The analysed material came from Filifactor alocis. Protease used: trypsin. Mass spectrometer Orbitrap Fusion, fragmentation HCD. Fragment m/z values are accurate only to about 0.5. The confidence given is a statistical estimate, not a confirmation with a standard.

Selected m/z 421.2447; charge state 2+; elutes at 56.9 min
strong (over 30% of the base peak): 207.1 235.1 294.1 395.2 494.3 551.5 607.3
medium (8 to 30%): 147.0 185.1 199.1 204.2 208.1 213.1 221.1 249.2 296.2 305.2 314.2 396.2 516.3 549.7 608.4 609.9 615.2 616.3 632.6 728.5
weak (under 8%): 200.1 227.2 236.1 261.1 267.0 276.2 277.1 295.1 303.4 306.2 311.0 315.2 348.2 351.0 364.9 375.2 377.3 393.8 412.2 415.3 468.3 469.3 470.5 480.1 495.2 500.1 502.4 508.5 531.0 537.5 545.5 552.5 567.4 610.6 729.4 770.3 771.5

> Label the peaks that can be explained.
{"a2": 207.1, "y5": 607.3, "y3": 395.2, "y2": 294.1, "b2": 235.1, "y4": 494.3, "y5 13C": 608.4, "y1": 147.0, "y3 13C": 396.2, "y2-NH3": 277.1, "y2-H2O": 276.2, "p-H2O 2+": 412.2, "y4 13C": 495.2, "y6": 770.3, "b3": 348.2}

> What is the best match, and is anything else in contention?
AYLVTFK 99%

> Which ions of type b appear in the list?
b2 and b3.

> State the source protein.
Beta propeller domain protein (HMPREF0389_01149, D6GSR2), residues 496 to 502.